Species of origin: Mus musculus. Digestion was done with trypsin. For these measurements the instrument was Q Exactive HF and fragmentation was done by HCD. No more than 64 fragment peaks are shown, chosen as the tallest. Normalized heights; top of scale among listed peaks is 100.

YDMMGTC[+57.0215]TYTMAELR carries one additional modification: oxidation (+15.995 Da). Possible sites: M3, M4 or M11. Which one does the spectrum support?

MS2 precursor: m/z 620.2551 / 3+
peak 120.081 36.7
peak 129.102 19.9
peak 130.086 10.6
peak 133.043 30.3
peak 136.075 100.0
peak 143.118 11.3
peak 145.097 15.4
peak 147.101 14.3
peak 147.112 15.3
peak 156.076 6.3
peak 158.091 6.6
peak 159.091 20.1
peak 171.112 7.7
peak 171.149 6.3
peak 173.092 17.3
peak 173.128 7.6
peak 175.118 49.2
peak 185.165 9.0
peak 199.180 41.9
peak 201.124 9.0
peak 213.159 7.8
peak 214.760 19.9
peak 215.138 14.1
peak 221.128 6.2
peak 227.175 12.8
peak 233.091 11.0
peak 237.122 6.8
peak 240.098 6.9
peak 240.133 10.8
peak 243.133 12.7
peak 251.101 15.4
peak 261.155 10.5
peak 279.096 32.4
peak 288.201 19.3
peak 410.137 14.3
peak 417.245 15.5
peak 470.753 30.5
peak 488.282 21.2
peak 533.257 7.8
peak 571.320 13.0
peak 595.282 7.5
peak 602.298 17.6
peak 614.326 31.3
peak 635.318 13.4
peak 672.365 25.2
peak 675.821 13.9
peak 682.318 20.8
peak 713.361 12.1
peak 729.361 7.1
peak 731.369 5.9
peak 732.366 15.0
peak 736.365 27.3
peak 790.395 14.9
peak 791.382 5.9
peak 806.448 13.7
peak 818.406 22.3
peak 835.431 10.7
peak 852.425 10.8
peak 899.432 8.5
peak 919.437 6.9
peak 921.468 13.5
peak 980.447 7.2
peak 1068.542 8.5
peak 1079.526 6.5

The peptide is YDMMGTC[+57.0215]TYTM[+15.9949]AELR, with the modification on M11. For y5 at 635.318, y6 at 736.365 and y7 at 899.432, M11 gives a match and placement on M4 gives none. Checked against b3 at 410.137, y5 at 635.318 and y6 at 736.365: M11 fits, no fit for M3.

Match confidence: 99%
Peak identities:
- y1, 175.118
- y2, 288.201
- y3, 417.245
- y4, 488.282
- y5, 635.318
- y6, 736.365
- y7, 899.432
- b2, 279.096
- b3, 410.137
- y1-NH3, 158.091
- y5-CH4SO, 571.320
- y6-CH4SO, 672.365
- y7-CH4SO, 835.431
- a2, 251.101
- C(cam) immonium, 133.043
- Y immonium, 136.075